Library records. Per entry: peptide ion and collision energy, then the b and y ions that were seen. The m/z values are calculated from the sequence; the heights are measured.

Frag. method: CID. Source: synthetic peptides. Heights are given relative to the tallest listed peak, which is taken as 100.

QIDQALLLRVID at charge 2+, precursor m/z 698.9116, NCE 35
242.150   2 b_2
247.129   4 y_2
346.197   2 y_3
357.177   3 b_3
485.235   2 b_4
502.298   26 y_4
526.317   15 b_9^2
556.273   4 b_5
575.851   100 b_10^2
615.382   18 y_5
632.393   51 b_11^2
634.882   1 y_11^2
669.357   7 b_6
728.466   15 y_6
782.441   7 b_7
841.551   9 y_7
895.525   12 b_8
912.588   4 y_8
1040.646   4 y_9
1051.626   11 b_9
1150.694   16 b_10
1155.673   8 y_10

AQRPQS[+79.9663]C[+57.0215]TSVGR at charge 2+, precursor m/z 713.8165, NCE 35
232.140   23 y_2
331.209   10 y_3
356.204   85 b_3
418.241   18 y_4
453.257   2 b_4
454.676   3 b_7^2
487.692   19 y_8^2
505.200   4 b_8^2
519.289   23 y_5
548.716   7 b_9^2
581.315   29 b_5
598.250   11 b_10^2
614.269   62 y_10^2
626.761   12 b_11^2
678.298   11 y_11^2
679.319   59 y_6
748.314   6 b_6
846.318   22 y_7
908.344   6 b_7
974.376   24 y_8
1009.392   4 b_8
1071.429   100 y_9
1096.424   5 b_9
1195.493   16 b_10
1252.514   9 b_11

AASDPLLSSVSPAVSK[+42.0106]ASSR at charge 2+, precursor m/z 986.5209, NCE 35
349.183   2 y_3
420.220   2 y_4
555.277   3 b_6
590.326   3 y_5
668.361   19 b_7
677.358   21 y_6
709.386   1 y_14^2
755.393   13 b_8
776.426   3 y_7
814.454   21 y_16^2
842.425   7 b_9
847.463   1 y_8
871.968   3 y_17^2
915.484   2 y_18^2
941.494   24 b_10
944.516   56 y_9
951.002   2 y_19^2
1028.526   18 b_11
1031.548   100 y_10
1130.616   15 y_11
1196.616   2 b_13
1217.648   26 y_12
1295.684   11 b_14
1304.680   44 y_13
1382.716   2 b_15
1417.765   8 y_14
1530.849   1 y_15
1552.822   2 b_16
1623.859   3 b_17
1627.901   1 y_16

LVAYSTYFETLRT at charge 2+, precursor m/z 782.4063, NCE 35
276.167   11 y_2
284.197   10 b_3
383.708   1 y_6^2
389.251   9 y_3
447.260   13 b_4
490.298   25 y_4
534.292   6 b_5
619.341   27 y_5
635.340   9 b_6
640.812   3 y_10^2
676.330   10 y_11^2
722.877   100 b_12^2
725.864   2 y_12^2
766.409   39 y_6
798.403   11 b_7
929.473   32 y_7
945.472   9 b_8
1030.520   29 y_8
1074.514   11 b_9
1117.552   49 y_9
1175.562   6 b_10
1280.616   19 y_10
1288.646   9 b_11
1351.653   33 y_11

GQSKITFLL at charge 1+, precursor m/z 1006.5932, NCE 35
401.214   3 b_4
514.298   18 b_5
615.346   10 b_6
734.481   5 y_6
762.414   45 b_7
821.513   7 y_7
875.499   100 b_8

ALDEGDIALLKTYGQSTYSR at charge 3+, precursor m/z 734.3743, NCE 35
262.151   1 y_2
300.155   3 b_3
371.180   2 y_6^2
399.691   2 y_7^2
425.214   4 y_3
429.198   6 b_4
481.222   2 y_8^2
486.219   2 b_5
526.262   2 y_4
531.746   5 y_9^2
570.319   6 b_11^2
595.794   21 y_10^2
601.246   9 b_6
613.294   8 y_5
620.843   11 b_12^2
652.336   10 y_11^2
702.374   15 b_13^2
708.878   12 y_12^2
714.330   11 b_7
744.396   20 y_13^2
785.368   6 b_8
794.914   5 b_15^2
798.374   14 y_7
800.938   13 y_14^2
838.430   6 b_16^2
858.452   7 y_15^2
886.963   15 y_16^2
888.954   4 b_17^2
898.452   9 b_9
951.484   20 y_17^2
961.437   3 y_8
970.486   2 b_18^2
1008.997   100 y_18^2
1011.536   17 b_10
1014.002   5 b_19^2
1062.485   7 y_9
1065.539   2 y_19^2
1139.631   5 b_11
1190.580   3 y_10
1240.678   3 b_12
1303.664   1 y_11

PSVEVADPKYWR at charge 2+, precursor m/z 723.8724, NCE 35
284.160   2 b_3
361.198   3 y_2
413.203   12 b_4
512.271   9 b_5
517.775   2 y_8^2
524.262   5 y_3
582.296   4 y_9^2
583.309   5 b_6
631.830   12 y_10^2
652.357   1 y_4
675.346   8 y_11^2
698.336   47 b_7
749.409   100 y_5
864.436   15 y_6
923.483   2 b_9
935.473   27 y_7
1034.542   14 y_8
1086.547   2 b_10
1163.584   8 y_9
1262.653   1 y_10
1272.626   3 b_11

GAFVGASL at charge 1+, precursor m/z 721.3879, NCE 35
219.134   2 y_2
276.134   8 b_3
347.193   12 y_4
375.203   18 b_4
432.224   16 b_5
446.261   31 y_5
503.261   100 b_6
590.293   93 b_7
593.329   21 y_6
664.366   1 y_7

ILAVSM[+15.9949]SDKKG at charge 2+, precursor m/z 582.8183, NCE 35
204.134   11 y_2
227.175   31 b_2
267.648   2 y_5^2
298.213   28 b_3
332.229   33 y_3
341.165   6 y_6^2
384.681   9 y_7^2
397.281   9 b_4
434.216   12 y_8^2
447.256   6 y_4
469.734   100 y_9^2
481.255   5 b_9^2
484.313   5 b_5
526.276   58 y_10^2
534.288   28 y_5
545.302   69 b_10^2
631.348   6 b_6
681.324   9 y_6
718.380   3 b_7
768.356   56 y_7
833.407   36 b_8
867.424   33 y_8
938.461   67 y_9
961.502   17 b_9
1051.545   2 y_10

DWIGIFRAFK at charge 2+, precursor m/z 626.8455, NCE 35
294.181   3 y_2
302.114   43 b_2
365.218   3 y_3
415.198   6 b_3
419.750   5 y_7^2
472.219   16 b_4
476.292   44 y_8^2
521.319   7 y_4
553.793   1 b_9^2
569.332   89 y_9^2
585.303   5 b_5
668.388   36 y_5
781.472   12 y_6
838.493   100 y_7
888.473   5 b_7
951.577   28 y_8
959.510   8 b_8
1106.578   17 b_9

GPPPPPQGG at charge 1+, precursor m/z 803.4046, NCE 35
358.172   2 y_4
446.240   1 b_5
455.225   21 y_5
552.278   13 y_6
649.330   100 y_7
671.351   3 b_7
728.373   2 b_8
746.383   1 y_8

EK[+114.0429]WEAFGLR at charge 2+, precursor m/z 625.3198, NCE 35
175.119   1 y_1
288.203   5 y_2
344.158   3 b_4^2
345.224   57 y_3
372.188   14 b_2
439.730   2 y_7^2
492.293   45 y_4
538.264   2 b_8^2
558.267   10 b_3
560.799   9 y_8^2
563.330   48 y_5
687.310   3 b_4
692.373   38 y_6
758.347   5 b_5
878.452   100 y_7
905.415   5 b_6
962.437   2 b_7
1075.521   5 b_8
1120.590   4 y_8

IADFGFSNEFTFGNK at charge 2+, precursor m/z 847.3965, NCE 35
261.156   2 y_2
300.155   16 b_3
318.177   12 y_3
421.706   6 y_7^2
447.224   17 b_4
465.246   24 y_4
478.727   2 y_8^2
504.245   12 b_5
522.243   4 y_9^2
566.293   24 y_5
595.777   4 y_10^2
624.288   10 y_11^2
651.314   33 b_6
697.822   17 y_12^2
713.362   100 y_6
738.346   17 b_7
755.336   39 y_13^2
790.854   23 y_14^2
852.389   2 b_8
956.447   22 y_8
981.431   19 b_9
1043.479   70 y_9
1128.500   16 b_10
1190.548   29 y_10
1229.547   13 b_11
1247.569   54 y_11
1376.616   13 b_12
1394.638   11 y_12
1433.637   2 b_13
1509.664   4 y_13
1547.680   7 b_14